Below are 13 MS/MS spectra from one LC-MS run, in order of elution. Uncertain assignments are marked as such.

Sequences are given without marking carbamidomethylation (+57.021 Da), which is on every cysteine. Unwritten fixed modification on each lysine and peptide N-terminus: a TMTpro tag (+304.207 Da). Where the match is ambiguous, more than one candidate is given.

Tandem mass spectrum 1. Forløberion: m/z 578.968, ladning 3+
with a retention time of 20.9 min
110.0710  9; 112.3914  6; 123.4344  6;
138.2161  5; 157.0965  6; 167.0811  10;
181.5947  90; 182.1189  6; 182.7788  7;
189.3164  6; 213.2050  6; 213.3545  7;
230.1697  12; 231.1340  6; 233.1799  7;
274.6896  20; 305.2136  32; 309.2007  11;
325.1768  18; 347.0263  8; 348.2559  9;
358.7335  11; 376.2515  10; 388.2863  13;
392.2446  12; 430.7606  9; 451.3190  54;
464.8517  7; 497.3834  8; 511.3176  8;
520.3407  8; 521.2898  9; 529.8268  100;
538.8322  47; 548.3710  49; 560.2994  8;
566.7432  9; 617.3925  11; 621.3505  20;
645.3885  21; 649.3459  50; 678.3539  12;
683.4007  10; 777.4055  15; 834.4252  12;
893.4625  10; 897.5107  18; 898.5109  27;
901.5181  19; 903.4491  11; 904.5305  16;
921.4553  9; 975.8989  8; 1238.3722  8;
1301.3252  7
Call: SEGAQGSVS(+79.97)PK, 99%
Fragment matches: {"274.6896": "y2++", "305.2136": "tag ion", "309.2007": "y3-H3PO4++", "358.7335": "y4-H3PO4++", "392.2446": "b1", "430.7606": "y6-H3PO4++", "451.3190": "y1", "521.2898": "b2", "548.3710": "y2", "560.2994": "b3-H2O", "617.3925": "y3-H3PO4", "621.3505": "a4", "649.3459": "b4", "777.4055": "b5", "834.4252": "b6", "893.4625": "a7", "903.4491": "b7-H2O", "921.4553": "b7"}

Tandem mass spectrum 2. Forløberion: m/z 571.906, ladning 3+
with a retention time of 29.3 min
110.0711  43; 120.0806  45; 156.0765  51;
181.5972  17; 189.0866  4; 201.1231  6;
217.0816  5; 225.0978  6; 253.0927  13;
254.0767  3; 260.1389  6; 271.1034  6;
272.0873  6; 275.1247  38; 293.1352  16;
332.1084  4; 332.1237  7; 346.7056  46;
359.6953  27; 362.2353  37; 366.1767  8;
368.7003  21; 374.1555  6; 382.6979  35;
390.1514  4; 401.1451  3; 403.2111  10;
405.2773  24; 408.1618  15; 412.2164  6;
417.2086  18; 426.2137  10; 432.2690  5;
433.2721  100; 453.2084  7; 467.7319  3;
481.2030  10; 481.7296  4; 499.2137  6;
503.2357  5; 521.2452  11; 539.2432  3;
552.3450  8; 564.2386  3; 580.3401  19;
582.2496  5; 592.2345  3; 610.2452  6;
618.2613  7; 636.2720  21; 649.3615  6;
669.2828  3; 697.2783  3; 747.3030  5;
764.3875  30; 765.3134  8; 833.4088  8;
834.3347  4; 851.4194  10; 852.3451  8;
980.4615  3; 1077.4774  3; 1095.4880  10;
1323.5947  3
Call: GAFS(+79.97)DSEDIDHH, 99%
Fragment matches: {"110.0711": "Imm-H", "120.0806": "Imm-F", "156.0765": "y1", "189.0866": "int(SE-CO)", "217.0816": "int(SE)", "225.0978": "int(DH-CO)", "253.0927": "int(DH)", "275.1247": "y2-H2O", "293.1352": "y2", "332.1084": "int(DSE)", "362.2353": "b1", "366.1767": "int(IDH)", "374.1555": "y6-H2O++", "390.1514": "y3-H2O", "405.2773": "a2", "408.1618": "y3", "433.2721": "b2", "481.2030": "int(DIDH)", "503.2357": "y4-H2O", "521.2452": "y4", "539.2432": "precursor-H3PO4+++", "552.3450": "a3", "580.3401": "b3", "592.2345": "y10-H3PO4++", "618.2613": "y5-H2O", "636.2720": "y5", "649.3615": "b4-H3PO4", "747.3030": "y6-H2O", "764.3875": "b5-H3PO4", "765.3134": "y6", "834.3347": "y7-H2O", "851.4194": "b6-H3PO4", "852.3451": "y7", "980.4615": "b7-H3PO4", "1095.4880": "b8-H3PO4", "1323.5947": "b10-H3PO4"}

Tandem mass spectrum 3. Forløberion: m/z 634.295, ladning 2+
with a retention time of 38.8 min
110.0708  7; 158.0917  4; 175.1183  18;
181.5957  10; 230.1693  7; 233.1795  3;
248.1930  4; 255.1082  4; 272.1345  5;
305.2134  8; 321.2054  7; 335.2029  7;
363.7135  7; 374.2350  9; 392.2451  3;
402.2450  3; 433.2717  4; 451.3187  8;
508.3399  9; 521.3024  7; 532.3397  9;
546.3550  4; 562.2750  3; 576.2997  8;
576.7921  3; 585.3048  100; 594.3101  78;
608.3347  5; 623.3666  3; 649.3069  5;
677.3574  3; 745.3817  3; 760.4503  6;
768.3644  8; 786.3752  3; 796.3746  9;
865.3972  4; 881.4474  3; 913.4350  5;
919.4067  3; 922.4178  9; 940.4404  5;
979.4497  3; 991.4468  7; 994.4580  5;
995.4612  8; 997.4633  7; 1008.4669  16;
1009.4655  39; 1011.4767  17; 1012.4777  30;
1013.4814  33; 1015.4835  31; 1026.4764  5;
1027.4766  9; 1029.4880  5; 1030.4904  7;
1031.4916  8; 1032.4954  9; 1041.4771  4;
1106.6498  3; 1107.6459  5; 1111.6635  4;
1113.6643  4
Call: S(+79.97)FSCLNR, 98%
Fragment matches: {"158.0917": "y1-NH3", "175.1183": "y1", "272.1345": "y2-NH3", "305.2134": "tag ion", "402.2450": "y3", "521.3024": "b2-H3PO4", "562.2750": "y4", "585.3048": "precursor-H3PO4++", "608.3347": "b3-H3PO4", "649.3069": "y5", "768.3644": "b4-H3PO4", "796.3746": "y6", "881.4474": "b5-H3PO4"}

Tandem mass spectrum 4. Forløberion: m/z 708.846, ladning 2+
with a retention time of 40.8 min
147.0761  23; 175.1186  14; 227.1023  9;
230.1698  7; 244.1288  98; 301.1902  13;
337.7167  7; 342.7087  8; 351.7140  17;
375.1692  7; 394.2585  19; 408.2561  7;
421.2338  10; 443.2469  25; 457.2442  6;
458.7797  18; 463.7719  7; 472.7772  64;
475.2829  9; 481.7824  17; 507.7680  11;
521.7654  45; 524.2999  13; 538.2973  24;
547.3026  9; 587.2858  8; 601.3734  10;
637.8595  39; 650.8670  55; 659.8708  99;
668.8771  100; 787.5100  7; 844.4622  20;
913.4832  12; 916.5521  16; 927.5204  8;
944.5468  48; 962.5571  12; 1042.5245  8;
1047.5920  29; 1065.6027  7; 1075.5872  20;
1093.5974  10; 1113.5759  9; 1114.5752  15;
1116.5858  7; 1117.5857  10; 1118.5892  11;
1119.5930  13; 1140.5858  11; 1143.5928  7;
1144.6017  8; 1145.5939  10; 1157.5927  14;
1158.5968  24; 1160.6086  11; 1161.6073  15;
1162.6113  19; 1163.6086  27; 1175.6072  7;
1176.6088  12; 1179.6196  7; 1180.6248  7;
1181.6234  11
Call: RAS(+79.97)TIEMPQ, 95%
Fragment matches: {"147.0761": "y1", "227.1023": "y2-NH3", "244.1288": "y2", "351.7140": "b4-H3PO4++", "375.1692": "y3", "408.2561": "b5-H3PO4++", "457.2442": "b5++", "472.7772": "b6-H3PO4++", "521.7654": "b6++", "538.2973": "b7-H3PO4++", "587.2858": "b7++", "601.3734": "b3-H3PO4", "913.4832": "b5", "944.5468": "b6-H3PO4", "1042.5245": "b6", "1075.5872": "b7-H3PO4"}

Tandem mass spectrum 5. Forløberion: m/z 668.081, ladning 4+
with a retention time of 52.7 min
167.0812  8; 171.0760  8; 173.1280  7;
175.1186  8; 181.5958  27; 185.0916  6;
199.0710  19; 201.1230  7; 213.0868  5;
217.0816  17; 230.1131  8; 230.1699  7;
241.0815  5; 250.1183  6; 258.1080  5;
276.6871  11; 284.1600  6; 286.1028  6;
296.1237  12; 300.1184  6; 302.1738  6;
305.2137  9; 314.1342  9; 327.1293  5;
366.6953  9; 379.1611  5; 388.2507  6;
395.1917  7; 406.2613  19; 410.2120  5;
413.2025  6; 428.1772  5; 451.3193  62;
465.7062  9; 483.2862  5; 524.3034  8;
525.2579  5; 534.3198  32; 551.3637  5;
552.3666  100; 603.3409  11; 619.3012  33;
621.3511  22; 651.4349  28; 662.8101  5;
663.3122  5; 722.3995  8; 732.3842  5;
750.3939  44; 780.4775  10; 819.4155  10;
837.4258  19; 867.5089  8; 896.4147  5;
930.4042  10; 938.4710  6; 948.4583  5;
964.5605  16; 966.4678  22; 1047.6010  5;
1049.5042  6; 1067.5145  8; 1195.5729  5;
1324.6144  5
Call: TQSESETQESLT(+79.97)PSEVTK, 98%
Fragment matches: {"167.0812": "int(PS-H2O)", "173.1280": "int(SL-CO)", "185.0916": "int(PS)", "199.0710": "int(SE-H2O)", "201.1230": "int(SL)", "217.0816": "int(SE)", "230.1131": "int(TQ)", "258.1080": "int(QE)", "276.6871": "y2++", "296.1237": "int(PSE-H2O)", "305.2137": "tag ion", "314.1342": "int(PSE)", "406.2613": "b1", "413.2025": "int(PSEV)", "451.3193": "y1", "524.3034": "y7-H3PO4++", "534.3198": "b2", "552.3666": "y2", "603.3409": "b3-H2O", "621.3511": "b3", "651.4349": "y3", "722.3995": "a4", "732.3842": "b4-H2O", "750.3939": "b4", "780.4775": "y4", "819.4155": "b5-H2O", "837.4258": "b5", "867.5089": "y5", "938.4710": "a6", "948.4583": "b6-H2O", "964.5605": "y6", "966.4678": "b6", "1047.6010": "y7-H3PO4", "1049.5042": "b7-H2O", "1067.5145": "b7", "1195.5729": "b8", "1324.6144": "b9"}

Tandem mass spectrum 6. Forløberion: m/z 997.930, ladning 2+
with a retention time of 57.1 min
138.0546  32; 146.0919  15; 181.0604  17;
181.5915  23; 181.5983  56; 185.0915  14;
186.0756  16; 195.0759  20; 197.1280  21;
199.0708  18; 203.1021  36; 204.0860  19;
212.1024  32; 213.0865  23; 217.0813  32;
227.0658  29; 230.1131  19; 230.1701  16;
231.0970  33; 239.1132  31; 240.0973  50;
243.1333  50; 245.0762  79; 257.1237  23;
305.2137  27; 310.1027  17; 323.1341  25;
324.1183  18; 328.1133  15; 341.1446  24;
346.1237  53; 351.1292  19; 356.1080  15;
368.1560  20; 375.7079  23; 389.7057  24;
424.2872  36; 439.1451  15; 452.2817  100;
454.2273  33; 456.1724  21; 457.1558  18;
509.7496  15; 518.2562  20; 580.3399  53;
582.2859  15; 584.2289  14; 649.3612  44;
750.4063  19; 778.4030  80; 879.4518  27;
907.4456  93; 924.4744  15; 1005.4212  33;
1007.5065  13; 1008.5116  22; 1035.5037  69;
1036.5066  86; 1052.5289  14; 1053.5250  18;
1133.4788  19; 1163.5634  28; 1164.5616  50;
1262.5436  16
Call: FQS(+79.97)EEQQQTEDEL, 40%; alternatively none of these, 60%
Fragment matches: {"243.1333": "y2-H2O", "305.2137": "tag ion", "328.1133": "int(TED-H2O)", "346.1237": "int(TED)", "424.2872": "a1", "452.2817": "b1", "580.3399": "b2", "649.3612": "b3-H3PO4", "778.4030": "b4-H3PO4", "907.4456": "b5-H3PO4", "1005.4212": "b5", "1035.5037": "b6-H3PO4", "1036.5066": "b6-H3PO4 isotope", "1133.4788": "b6", "1163.5634": "b7-H3PO4"}

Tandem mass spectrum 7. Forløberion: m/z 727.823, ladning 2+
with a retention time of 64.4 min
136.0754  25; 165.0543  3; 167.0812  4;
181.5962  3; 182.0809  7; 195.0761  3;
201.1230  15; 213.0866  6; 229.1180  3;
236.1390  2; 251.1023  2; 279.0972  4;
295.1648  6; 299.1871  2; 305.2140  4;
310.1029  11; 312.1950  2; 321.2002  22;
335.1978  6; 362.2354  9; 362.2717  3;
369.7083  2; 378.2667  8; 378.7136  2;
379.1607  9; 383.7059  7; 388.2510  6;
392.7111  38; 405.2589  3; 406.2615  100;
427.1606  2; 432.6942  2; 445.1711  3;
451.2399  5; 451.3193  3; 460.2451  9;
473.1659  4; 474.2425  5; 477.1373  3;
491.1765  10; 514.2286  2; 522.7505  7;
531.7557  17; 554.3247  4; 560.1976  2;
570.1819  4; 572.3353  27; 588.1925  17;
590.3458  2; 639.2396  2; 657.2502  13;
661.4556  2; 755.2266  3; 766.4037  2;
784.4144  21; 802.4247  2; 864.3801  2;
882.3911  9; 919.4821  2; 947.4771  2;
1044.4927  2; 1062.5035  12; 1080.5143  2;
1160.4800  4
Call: TPS(+79.97)PDYDLY, 99%
Fragment matches: {"136.0754": "Imm-Y", "182.0809": "y1", "201.1230": "int(DL-CO)", "213.0866": "int(PD)", "229.1180": "int(DL)", "251.1023": "int(DY-CO)", "279.0972": "int(DY)", "295.1648": "y2", "305.2140": "tag ion", "378.2667": "a1", "406.2615": "b1", "477.1373": "int(PS(+79.97)PD)", "491.1765": "int(PDYD)", "572.3353": "b3-H3PO4", "755.2266": "int(PS(+79.97)PDYD)", "784.4144": "b5-H3PO4", "864.3801": "b5-H2O", "882.3911": "b5", "947.4771": "b6-H3PO4", "1062.5035": "b7-H3PO4", "1160.4800": "b7"}

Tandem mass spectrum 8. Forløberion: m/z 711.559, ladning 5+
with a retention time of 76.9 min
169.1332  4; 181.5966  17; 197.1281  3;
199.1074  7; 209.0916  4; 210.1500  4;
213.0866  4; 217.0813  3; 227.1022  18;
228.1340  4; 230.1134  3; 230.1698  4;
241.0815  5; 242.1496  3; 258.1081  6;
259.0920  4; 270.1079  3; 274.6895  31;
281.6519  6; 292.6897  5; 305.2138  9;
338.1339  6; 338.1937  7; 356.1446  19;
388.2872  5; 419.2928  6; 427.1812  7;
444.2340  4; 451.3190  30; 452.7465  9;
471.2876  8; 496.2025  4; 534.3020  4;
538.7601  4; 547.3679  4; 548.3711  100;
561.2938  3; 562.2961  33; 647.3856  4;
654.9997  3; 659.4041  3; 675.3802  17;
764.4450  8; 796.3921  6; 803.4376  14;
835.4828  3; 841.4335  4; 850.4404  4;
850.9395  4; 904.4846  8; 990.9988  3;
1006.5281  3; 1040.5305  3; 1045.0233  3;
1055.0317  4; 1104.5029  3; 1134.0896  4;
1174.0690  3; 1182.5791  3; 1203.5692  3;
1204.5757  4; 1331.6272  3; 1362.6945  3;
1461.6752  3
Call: PCLQTPVTSERGS(+79.97)PIVQEPEEASEPK, 65%; alternatively PCLQTPVTS(+79.97)ERGSPIVQEPEEASEPK, 15%; alternatively PCLQTPVT(+79.97)SERGSPIVQEPEEASEPK, 10%
Fragment matches (top candidate): {"169.1332": "int(PV-CO)", "197.1281": "int(PV)", "199.1074": "int(TP)", "209.0916": "int(EP-H2O)", "217.0813": "int(SE)", "227.1022": "int(EP)", "228.1340": "int(VQ)", "230.1134": "int(QT)", "241.0815": "int(EE-H2O)", "242.1496": "int(LQ)", "258.1081": "int(QE)", "259.0920": "int(EE)", "274.6895": "y2++", "305.2138": "tag ion", "338.1339": "int(EPE-H2O)", "356.1446": "int(EPE)", "427.1812": "int(PEEA)", "451.3190": "y1", "534.3020": "a2", "548.3711": "y2", "562.2961": "b2", "647.3856": "a3", "659.4041": "y3-H2O", "675.3802": "b3", "764.4450": "y4", "803.4376": "b4", "835.4828": "y5", "850.4404": "b13-H3PO4++", "850.9395": "b13-H3PO4++ isotope", "904.4846": "b5", "1045.0233": "b16-H2O++", "1174.0690": "b18-NH3++", "1182.5791": "b18++"}

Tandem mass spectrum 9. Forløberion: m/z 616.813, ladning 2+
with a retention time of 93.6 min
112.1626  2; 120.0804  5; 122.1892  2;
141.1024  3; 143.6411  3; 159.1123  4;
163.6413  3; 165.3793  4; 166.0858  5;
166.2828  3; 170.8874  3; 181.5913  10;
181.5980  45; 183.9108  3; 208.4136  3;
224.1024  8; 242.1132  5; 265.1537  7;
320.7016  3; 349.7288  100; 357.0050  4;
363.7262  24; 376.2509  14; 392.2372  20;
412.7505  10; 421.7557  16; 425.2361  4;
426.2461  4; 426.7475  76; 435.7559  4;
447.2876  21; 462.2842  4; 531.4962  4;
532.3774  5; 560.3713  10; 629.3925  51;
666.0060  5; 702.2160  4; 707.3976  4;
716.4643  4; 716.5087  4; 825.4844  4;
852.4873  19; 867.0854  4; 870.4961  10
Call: AALS(+79.97)PGSVF, 99%
Fragment matches: {"120.0804": "Imm-F", "166.0858": "y1", "224.1024": "int(PGS-H2O)", "242.1132": "int(PGS)", "265.1537": "y2", "376.2509": "b1", "447.2876": "b2", "532.3774": "a3", "560.3713": "b3", "629.3925": "b4-H3PO4", "870.4961": "b7-H3PO4"}

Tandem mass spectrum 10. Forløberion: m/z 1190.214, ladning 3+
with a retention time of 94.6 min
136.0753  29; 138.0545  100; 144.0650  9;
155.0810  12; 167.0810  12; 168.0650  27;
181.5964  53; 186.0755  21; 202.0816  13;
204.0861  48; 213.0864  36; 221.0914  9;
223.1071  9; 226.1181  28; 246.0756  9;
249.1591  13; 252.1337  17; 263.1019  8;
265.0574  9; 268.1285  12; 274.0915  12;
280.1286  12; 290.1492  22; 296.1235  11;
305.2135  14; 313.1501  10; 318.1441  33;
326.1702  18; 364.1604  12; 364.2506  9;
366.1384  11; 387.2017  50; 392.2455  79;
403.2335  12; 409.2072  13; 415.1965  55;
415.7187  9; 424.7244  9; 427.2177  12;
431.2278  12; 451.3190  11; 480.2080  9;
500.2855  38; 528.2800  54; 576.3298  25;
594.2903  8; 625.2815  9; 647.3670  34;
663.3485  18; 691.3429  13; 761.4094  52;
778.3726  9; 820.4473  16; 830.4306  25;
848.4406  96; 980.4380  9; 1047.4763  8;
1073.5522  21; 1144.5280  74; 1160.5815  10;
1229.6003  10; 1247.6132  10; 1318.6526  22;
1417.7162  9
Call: SPSANSPQSSAVS(+79.97)PTPDITSEPPGYIYSSNF, 45%; alternatively SPSANSPQSSAVSPT(+79.97)PDITSEPPGYIYSSNF, 25%; alternatively SPSANSPQSSAVSPTPDITS(+79.97)EPPGYIYSSNF, 10%; alternatively SPSANSPQSSAVSPTPDIT(+79.97)SEPPGYIYSSNF, 5%
Fragment matches (top candidate): {"136.0753": "Imm-Y", "252.1337": "int(PPG)", "263.1019": "y2-NH3", "280.1286": "y2", "305.2135": "tag ion", "313.1501": "int(SPQ)", "318.1441": "int(PGY)", "326.1702": "int(PDI)", "364.2506": "a1", "392.2455": "b1", "415.1965": "int(PPGY)", "427.2177": "int(TPDI)", "431.2278": "int(PGYI)", "528.2800": "int(PPGYI)", "576.3298": "b3", "594.2903": "int(PGYIY)", "647.3670": "b4", "691.3429": "int(PPGYIY)", "761.4094": "b5", "820.4473": "a6", "830.4306": "b6-H2O", "848.4406": "b6", "1047.4763": "y9", "1073.5522": "b8", "1144.5280": "y10", "1160.5815": "b9", "1229.6003": "b10-H2O", "1247.6132": "b10", "1318.6526": "b11", "1417.7162": "b12"}

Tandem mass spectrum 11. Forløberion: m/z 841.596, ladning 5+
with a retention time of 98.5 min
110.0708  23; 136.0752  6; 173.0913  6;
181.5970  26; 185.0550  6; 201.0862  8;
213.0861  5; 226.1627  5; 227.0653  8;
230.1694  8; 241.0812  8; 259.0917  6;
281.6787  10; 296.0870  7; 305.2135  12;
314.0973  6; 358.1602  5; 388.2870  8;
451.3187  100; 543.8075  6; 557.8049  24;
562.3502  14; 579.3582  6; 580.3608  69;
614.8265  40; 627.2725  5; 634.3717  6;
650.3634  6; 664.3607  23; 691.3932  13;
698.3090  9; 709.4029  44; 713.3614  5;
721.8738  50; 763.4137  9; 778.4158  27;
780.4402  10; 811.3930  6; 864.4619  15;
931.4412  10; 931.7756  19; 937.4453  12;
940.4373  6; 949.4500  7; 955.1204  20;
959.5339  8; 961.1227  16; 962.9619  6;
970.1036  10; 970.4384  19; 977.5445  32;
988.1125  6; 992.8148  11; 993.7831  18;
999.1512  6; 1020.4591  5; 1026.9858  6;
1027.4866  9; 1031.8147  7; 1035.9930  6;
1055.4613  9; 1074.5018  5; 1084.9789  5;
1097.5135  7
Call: SLEETLHNVDLSS(+79.97)DDELPRDEEALEDSAEEK isolated at M+1, 60%; alternatively SLEETLHNVDLS(+79.97)SDDELPRDEEALEDSAEEK isolated at M+1, 35%
Fragment matches (top candidate): {"110.0708": "Imm-H", "173.0913": "int(EA-CO)", "201.0862": "int(EA)", "226.1627": "y1++", "241.0812": "int(EE-H2O)", "259.0917": "int(EE)", "281.6787": "y2-H2O++", "305.2135": "tag ion", "358.1602": "int(DEL)", "451.3187": "y1", "557.8049": "b7++", "562.3502": "y2-H2O", "580.3608": "y2", "614.8265": "b8++", "627.2725": "int(PRDEE)", "634.3717": "b3", "664.3607": "b9++", "691.3932": "y3-H2O", "698.3090": "int(PRDEEA)", "709.4029": "y3", "713.3614": "b10-NH3++", "721.8738": "b10++", "763.4137": "b4", "778.4158": "b11++", "780.4402": "y4", "864.4619": "b5", "959.5339": "b6-H2O", "970.1036": "b22+++", "970.4384": "b22+++ isotope", "977.5445": "b6", "993.7831": "b23+++", "1020.4591": "b15++", "1035.9930": "b16-H3PO4++", "1084.9789": "b16++"}

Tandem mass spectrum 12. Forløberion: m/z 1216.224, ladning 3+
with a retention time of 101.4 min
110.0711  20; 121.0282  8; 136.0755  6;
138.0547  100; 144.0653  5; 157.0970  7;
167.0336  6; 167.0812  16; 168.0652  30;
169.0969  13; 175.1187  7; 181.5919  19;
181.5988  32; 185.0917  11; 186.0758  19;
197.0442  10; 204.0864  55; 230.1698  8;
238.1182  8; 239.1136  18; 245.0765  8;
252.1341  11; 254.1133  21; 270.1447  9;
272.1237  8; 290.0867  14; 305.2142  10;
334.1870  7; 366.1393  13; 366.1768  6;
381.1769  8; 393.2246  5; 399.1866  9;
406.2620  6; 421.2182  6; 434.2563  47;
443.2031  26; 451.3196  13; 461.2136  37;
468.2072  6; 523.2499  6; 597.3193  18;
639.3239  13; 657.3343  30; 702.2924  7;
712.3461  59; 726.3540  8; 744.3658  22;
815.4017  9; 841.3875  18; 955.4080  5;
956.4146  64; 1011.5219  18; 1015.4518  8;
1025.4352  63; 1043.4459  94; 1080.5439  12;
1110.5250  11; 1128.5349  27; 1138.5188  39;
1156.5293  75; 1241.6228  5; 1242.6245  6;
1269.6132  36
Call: EYDEDSLIPSSPATETSDNIS(+79.97)PVASPVHTGF, 75%; alternatively EYDEDSLIPSS(+79.97)PATETSDNISPVASPVHTGF, 10%; alternatively none of these, 15%
Fragment matches (top candidate): {"110.0711": "Imm-H", "136.0755": "Imm-Y", "157.0970": "int(PS-CO)", "167.0812": "int(PS-H2O)", "169.0969": "int(PA)", "185.0917": "int(PS)", "239.1136": "int(HT)", "245.0765": "int(DE)", "252.1341": "int(PAT-H2O)", "254.1133": "int(PSS-H2O)", "270.1447": "int(PAT)", "272.1237": "int(PSS)", "305.2142": "tag ion", "334.1870": "int(PVH)", "399.1866": "int(PATE)", "406.2620": "a1", "421.2182": "int(SPVH)", "434.2563": "b1", "443.2031": "y4-H2O", "461.2136": "y4", "597.3193": "b2", "639.3239": "y6-H2O", "657.3343": "y6", "712.3461": "b3", "726.3540": "y7-H2O", "744.3658": "y7", "815.4017": "y8", "841.3875": "b4", "956.4146": "b5", "1011.5219": "y10", "1015.4518": "a6", "1025.4352": "b6-H2O", "1043.4459": "b6", "1080.5439": "y11-H3PO4", "1128.5349": "a7", "1138.5188": "b7-H2O", "1156.5293": "b7", "1241.6228": "a8", "1242.6245": "a8 isotope", "1269.6132": "b8"}

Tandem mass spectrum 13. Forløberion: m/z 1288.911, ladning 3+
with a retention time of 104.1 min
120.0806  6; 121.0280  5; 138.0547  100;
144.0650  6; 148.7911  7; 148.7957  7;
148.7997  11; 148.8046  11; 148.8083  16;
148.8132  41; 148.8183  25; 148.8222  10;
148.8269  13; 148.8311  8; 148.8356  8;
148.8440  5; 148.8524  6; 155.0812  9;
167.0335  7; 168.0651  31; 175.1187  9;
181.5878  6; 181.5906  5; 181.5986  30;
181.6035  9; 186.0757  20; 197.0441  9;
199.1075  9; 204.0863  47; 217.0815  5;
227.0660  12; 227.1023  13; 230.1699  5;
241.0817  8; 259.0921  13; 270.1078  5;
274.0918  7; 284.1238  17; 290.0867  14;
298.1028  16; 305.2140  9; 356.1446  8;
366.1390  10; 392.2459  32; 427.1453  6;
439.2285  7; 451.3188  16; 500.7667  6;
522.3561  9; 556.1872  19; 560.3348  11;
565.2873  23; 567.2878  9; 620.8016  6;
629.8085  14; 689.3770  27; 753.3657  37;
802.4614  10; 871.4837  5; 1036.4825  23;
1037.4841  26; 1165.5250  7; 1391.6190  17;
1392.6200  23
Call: SPAELS(+79.97)EEELFLSADEGPGEPEEPADWQTYR isolated at M+2, 90%
Fragment matches: {"120.0806": "Imm-F", "175.1187": "y1", "284.1238": "int(EGP)", "305.2140": "tag ion", "356.1446": "int(EPE)", "392.2459": "b1", "439.2285": "y3", "560.3348": "b3", "567.2878": "y4", "689.3770": "b4", "753.3657": "y5", "802.4614": "b5", "871.4837": "b6-H3PO4", "1036.4825": "y8", "1037.4841": "y8 isotope", "1165.5250": "y9", "1391.6190": "y11", "1392.6200": "y11 isotope"}

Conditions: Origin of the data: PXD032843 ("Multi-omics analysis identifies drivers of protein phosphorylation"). Species: Mus musculus. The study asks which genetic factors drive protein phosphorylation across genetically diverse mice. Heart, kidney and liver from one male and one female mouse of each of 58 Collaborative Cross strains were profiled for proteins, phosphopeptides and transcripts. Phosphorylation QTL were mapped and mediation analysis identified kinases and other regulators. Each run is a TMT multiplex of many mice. The sample: strain: Collaborative Cross strains (mixed in multiplex); material: heart; treatment: fasted 6 hours; extract: Fe-NTA phosphopeptide enrichment; multiplexed samples: male and female mice of 58 Collaborative Cross strains plus pooled reference. Enzymatic digestion was performed using trypsin. How were the ions fragmented? By HCD.